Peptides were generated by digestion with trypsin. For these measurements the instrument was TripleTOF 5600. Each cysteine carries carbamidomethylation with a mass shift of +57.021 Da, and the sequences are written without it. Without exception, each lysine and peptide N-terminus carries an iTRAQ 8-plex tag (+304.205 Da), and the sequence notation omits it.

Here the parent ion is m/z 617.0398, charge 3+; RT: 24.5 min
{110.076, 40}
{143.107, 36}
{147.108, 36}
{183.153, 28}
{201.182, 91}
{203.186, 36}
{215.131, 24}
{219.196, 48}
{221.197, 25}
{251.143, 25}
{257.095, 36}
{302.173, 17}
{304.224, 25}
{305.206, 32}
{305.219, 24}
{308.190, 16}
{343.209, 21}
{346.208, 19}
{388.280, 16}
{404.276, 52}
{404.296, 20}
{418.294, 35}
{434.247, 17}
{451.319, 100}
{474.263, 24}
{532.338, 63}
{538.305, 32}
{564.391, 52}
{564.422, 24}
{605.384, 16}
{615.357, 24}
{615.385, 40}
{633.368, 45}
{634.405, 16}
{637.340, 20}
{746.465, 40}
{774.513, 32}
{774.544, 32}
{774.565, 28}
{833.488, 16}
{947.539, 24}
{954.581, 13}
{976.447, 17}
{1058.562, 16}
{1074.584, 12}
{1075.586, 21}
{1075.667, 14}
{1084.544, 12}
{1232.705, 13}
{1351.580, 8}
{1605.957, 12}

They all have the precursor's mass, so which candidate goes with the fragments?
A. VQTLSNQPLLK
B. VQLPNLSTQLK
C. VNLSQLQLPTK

VQTLSNQPLLK (A). Per candidate, the matched b and y ions number 9 for A, 4 for B and 2 for C.

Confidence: near certain
Peak identities: b_1+ 404.276; y_1+ 451.319; b_2+ 532.338; y_2+ 564.391; a_3+ 605.384; b_3-H2O+ 615.385; b_4+ 746.465; y_4+ 774.544; b_5+ 833.488; b_6+ 947.539; b_7-NH3+ 1058.562; b_7+ 1075.586